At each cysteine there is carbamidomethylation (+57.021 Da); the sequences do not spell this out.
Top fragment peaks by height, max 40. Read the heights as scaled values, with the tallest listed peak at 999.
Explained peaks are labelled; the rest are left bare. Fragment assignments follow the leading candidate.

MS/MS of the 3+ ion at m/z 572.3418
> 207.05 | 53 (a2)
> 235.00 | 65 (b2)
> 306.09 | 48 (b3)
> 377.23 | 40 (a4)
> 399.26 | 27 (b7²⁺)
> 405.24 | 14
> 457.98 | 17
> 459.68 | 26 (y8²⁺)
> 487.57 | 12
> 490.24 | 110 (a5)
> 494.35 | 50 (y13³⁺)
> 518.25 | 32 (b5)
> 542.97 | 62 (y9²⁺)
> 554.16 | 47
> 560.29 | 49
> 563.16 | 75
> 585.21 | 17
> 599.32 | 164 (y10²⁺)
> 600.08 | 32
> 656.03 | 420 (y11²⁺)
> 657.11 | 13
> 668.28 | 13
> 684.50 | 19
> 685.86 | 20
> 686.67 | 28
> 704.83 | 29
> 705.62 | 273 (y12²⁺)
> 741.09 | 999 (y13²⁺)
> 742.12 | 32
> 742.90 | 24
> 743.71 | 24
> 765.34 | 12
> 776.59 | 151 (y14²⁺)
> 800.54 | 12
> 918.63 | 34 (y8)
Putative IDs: {"YAAVLLR[+10.0083]PFLTHAPK[+8.0142]": "almost certain, 99%"}
Modified residues: a heavy SILAC label on R7 and a heavy SILAC label on K15 | Formula: C70[13C]12H129N15[15N]6O18 | Cleavages seen: 7 of 14 | Protein: Methionine--tRNA ligase (metG, P67578) | Position in protein: 466-480 | Organism: Staphylococcus aureus | Measured neutral mass: 1714.004 Da | Residues the ladder does not order: P8-K15

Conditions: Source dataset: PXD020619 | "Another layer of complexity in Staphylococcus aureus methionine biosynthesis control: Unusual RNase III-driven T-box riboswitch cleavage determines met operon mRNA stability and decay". Taxon: Staphylococcus aureus subsp. aureus str. Newman. Experimental condition: strain: Newman; material: cells; medium: chemically defined medium without methionine; treatment: methionine addition after methionine deprivation; dose: 10 mM methionine. Enzymatic digestion was performed using trypsin. Fragments were measured at unit resolution, so match them within 0.5 m/z.